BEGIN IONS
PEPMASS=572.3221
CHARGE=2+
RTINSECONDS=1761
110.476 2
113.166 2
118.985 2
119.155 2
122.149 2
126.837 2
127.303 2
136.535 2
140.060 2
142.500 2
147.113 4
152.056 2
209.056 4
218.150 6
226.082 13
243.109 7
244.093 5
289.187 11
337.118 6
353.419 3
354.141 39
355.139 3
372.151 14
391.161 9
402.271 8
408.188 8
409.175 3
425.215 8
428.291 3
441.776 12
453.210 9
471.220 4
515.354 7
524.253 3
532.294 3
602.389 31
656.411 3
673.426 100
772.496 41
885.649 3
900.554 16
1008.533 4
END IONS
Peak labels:
147.11 → y1
218.15 → y2
289.19 → y3
402.27 → y4
515.35 → y5
602.39 → y6
673.43 → y7
772.50 → y8
900.55 → y9
244.09 → b2
372.15 → b3
471.22 → b4
441.78 → y9-H2O++
226.08 → b2-H2O
354.14 → b3-H2O
453.21 → b4-H2O
243.11 → int NQ
Candidate peptides:
- ENQVASLLAAK (confidence 99%)
Formula: C49H86N14O17 | Precursor error: +0.1 ppm | Protein match: Protein-export membrane protein SecF (secF, A0A0D8FY72) | Protein positions: 140-150 | Species: Ferrimicrobium acidiphilum | Measured neutral mass: 1142.630 Da | Order not fixed by the main ion series: E1-N2

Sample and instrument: The biological source of the sample is Ferrimicrobium acidiphilum DSM 19497. Sample details: strain: DSM 19497; material: cells. Proteins were digested with trypsin. MS/MS on Orbitrap Fusion, fragmentation by HCD.